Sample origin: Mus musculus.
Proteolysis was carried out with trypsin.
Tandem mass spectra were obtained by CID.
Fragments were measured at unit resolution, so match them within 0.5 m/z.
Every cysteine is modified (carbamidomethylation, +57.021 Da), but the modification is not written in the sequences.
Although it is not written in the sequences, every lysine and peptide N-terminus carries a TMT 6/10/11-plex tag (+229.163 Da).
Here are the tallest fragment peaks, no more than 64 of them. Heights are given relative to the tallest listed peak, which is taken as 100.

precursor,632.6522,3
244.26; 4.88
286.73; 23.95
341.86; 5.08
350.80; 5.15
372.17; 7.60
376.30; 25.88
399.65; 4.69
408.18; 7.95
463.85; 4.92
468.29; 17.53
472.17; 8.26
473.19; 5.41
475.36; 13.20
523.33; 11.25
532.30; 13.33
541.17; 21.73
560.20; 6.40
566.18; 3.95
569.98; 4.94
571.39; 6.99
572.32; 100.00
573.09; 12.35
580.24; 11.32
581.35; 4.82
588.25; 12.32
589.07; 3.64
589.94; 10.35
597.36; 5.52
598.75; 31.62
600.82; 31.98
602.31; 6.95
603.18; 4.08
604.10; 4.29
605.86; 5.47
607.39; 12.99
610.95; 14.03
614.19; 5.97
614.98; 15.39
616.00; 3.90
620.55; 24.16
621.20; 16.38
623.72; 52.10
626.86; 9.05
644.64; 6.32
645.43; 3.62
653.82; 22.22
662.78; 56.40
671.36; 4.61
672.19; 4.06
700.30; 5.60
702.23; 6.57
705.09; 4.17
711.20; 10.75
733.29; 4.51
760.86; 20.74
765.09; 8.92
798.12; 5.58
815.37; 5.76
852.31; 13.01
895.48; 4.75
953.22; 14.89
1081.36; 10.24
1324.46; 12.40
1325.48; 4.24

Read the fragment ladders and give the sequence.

The precursor at m/z 632.6522, charge 3+, has a neutral mass of 1894.935 Da.

y fragments, read from the C-terminus, starting with one water and one proton (19.018):
y1 376.30: +357.28 = K(+229.16)
y2 475.36: +99.06 = V
y3 572.32: +96.96 = P
y4 700.30: +127.98 = Q
y5 815.37: +115.07 = D
Subtract the last y ion from the whole peptide (MH+): 1080.57 = a gap, not read here

Reading from the N-terminal end, the b series starts at a proton (1.007):
b? 765.09: +764.08 = a gap, not read here
b? 852.31: +87.22 = S
b? 953.22: +100.91 = T
b? 1081.36: +128.14 = Q
b? 1324.46: +243.10 = possibly D + Q, or E + N, or G + W, or R + S (order not shown)
Beyond the last b ion, up to the whole peptide (MH+, less water): 553.47 = a gap, not read here

From these steps alone: <764.08>STQDQPVK.

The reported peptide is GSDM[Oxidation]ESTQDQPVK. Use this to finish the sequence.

The gap of 764.08 is [TMT6plex]-GSDM[Oxidation]E, calculated 764.321.
The whole peptide comes to 1894.935 Da, against 1894.935 measured.

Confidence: 99%
Identified fragments: 376.30 = y1, 475.36 = y2, 572.32 = y3, 286.73 = y3^2, 700.30 = y4, 350.80 = y4^2, 815.37 = y5, 408.18 = y5^2, 472.17 = y6^2, 566.18 = y8^2, 765.09 = b5, 852.31 = b6, 953.22 = b7, 1081.36 = b8, 541.17 = b8^2, 598.75 = b9^2, 1324.46 = b10, 662.78 = b10^2, 711.20 = b11^2, 760.86 = b12^2, 468.29 = b7-H2O^2, 532.30 = b8-H2O^2, 589.94 = b9-H2O^2, 653.82 = b10-H2O^2, 702.23 = b11-H2O^2, 626.86 = parent-H2O^3, 1325.48 = b10 iso1